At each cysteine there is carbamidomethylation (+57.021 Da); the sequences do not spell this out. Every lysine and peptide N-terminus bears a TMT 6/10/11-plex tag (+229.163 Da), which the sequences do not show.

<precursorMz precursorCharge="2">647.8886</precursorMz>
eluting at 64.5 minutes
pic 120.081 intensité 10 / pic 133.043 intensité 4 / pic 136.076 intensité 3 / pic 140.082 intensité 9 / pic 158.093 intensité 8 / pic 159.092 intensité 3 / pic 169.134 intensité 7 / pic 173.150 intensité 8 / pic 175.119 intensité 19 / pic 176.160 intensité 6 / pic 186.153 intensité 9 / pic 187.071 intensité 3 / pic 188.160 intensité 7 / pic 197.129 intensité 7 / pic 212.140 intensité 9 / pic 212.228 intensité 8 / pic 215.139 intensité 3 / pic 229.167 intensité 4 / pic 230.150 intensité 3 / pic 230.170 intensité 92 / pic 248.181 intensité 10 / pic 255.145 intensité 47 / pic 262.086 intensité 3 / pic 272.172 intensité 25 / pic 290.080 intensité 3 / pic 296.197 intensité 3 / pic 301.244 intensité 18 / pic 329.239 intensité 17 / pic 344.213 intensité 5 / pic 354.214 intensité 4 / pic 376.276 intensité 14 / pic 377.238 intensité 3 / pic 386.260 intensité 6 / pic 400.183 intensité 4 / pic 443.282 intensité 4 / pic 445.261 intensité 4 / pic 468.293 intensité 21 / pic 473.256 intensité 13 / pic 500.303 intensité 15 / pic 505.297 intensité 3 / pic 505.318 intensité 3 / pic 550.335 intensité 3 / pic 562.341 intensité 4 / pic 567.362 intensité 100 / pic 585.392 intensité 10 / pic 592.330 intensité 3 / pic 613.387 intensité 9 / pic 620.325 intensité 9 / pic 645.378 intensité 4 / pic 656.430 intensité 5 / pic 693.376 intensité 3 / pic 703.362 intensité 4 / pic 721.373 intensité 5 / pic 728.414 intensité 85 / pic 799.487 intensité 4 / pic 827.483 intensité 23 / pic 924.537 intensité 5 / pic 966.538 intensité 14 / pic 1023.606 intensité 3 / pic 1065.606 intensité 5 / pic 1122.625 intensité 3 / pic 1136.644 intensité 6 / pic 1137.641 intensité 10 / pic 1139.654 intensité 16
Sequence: VGGGIDVPVPR
Est. probability: 99%
Theoretical neutral mass: 1293.7608 Da; Error: +1.4 ppm; Share of listed intensity explained: 70%; Backbone bonds with an ion: 10 of 10; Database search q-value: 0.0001; Taxon: Mus musculus; Measured neutral mass: 1293.763 Da; Residues the ladder does not order: none
Explained peaks:
pic 120.081 intensité 10 [unassigned] / pic 133.043 intensité 4 [unassigned] / pic 136.076 intensité 3 [unassigned] / pic 140.082 intensité 9 [unassigned] / pic 158.093 intensité 8 [y1-NH3] / pic 159.092 intensité 3 [unassigned] / pic 169.134 intensité 7 [int. VP-CO] / pic 173.150 intensité 8 [unassigned] / pic 175.119 intensité 19 [y1] / pic 176.160 intensité 6 [unassigned] / pic 186.153 intensité 9 [unassigned] / pic 187.071 intensité 3 [unassigned] / pic 188.160 intensité 7 [unassigned] / pic 197.129 intensité 7 [int. VP] / pic 212.140 intensité 9 [unassigned] / pic 212.228 intensité 8 [unassigned] / pic 215.139 intensité 3 [unassigned] / pic 229.167 intensité 4 [unassigned] / pic 230.150 intensité 3 [unassigned] / pic 230.170 intensité 92 [intact tag] / pic 248.181 intensité 10 [unassigned] / pic 255.145 intensité 47 [y2-NH3] / pic 262.086 intensité 3 [unassigned] / pic 272.172 intensité 25 [y2] / pic 290.080 intensité 3 [unassigned] / pic 296.197 intensité 3 [int. VPV] / pic 301.244 intensité 18 [a1] / pic 329.239 intensité 17 [b1] / pic 344.213 intensité 5 [unassigned] / pic 354.214 intensité 4 [y3-NH3] / pic 376.276 intensité 14 [unassigned] / pic 377.238 intensité 3 [unassigned] / pic 386.260 intensité 6 [b2] / pic 400.183 intensité 4 [unassigned] / pic 443.282 intensité 4 [b3] / pic 445.261 intensité 4 [unassigned] / pic 468.293 intensité 21 [y4] / pic 473.256 intensité 13 [unassigned] / pic 500.303 intensité 15 [b4] / pic 505.297 intensité 3 [unassigned] / pic 505.318 intensité 3 [unassigned] / pic 550.335 intensité 3 [y5-NH3] / pic 562.341 intensité 4 [unassigned] / pic 567.362 intensité 100 [y5] / pic 585.392 intensité 10 [a5] / pic 592.330 intensité 3 [unassigned] / pic 613.387 intensité 9 [b5] / pic 620.325 intensité 9 [unassigned] / pic 645.378 intensité 4 [unassigned] / pic 656.430 intensité 5 [unassigned] / pic 693.376 intensité 3 [unassigned] / pic 703.362 intensité 4 [unassigned] / pic 721.373 intensité 5 [unassigned] / pic 728.414 intensité 85 [b6] / pic 799.487 intensité 4 [a7] / pic 827.483 intensité 23 [b7] / pic 924.537 intensité 5 [b8] / pic 966.538 intensité 14 [y10] / pic 1023.606 intensité 3 [b9] / pic 1065.606 intensité 5 [unassigned] / pic 1122.625 intensité 3 [unassigned] / pic 1136.644 intensité 6 [unassigned] / pic 1137.641 intensité 10 [unassigned] / pic 1139.654 intensité 16 [unassigned]

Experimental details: Organism: Mus musculus. Experimental condition: material: liver. The peptides result from digestion with trypsin. The mass spectrometer used for acquisition was Q Exactive HF.